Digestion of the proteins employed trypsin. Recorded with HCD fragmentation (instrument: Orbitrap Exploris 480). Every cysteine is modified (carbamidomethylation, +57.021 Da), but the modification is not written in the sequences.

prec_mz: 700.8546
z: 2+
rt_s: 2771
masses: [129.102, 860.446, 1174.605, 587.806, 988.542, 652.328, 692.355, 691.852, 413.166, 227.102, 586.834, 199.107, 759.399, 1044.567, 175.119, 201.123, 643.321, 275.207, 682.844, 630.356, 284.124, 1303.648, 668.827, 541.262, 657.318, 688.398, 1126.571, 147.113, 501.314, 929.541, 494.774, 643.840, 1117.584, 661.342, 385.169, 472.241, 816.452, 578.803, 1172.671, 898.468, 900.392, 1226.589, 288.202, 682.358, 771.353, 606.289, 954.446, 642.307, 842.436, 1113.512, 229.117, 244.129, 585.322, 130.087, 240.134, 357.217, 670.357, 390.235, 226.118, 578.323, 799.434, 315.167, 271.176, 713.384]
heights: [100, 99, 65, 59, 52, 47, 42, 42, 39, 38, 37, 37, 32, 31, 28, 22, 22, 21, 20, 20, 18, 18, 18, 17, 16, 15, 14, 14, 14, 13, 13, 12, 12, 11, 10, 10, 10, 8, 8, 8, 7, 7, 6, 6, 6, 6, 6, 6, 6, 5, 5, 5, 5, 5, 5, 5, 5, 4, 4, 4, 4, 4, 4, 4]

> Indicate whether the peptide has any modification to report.
Modifications to report: none.

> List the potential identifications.
PEGEKTEENVLR (confidence 0.99)

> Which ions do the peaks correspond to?
175.119 y1
288.202 y2
501.314 y4
630.356 y5
759.399 y6
860.446 y7
988.542 y8
494.774 y8++
1117.584 y9
1174.605 y10
587.806 y10++
1303.648 y11
652.328 y11++
227.102 b2
284.124 b3
413.166 b4
541.262 b5
642.307 b6
771.353 b7
900.392 b8
1113.512 b10
1226.589 b11
271.176 y2-NH3
842.436 y7-H2O
578.803 y10-H2O++
643.321 y11-H2O++
199.107 a2
385.169 a4
691.852 p-H2O++
315.167 internal GEK
692.355 p-H2O++ 13C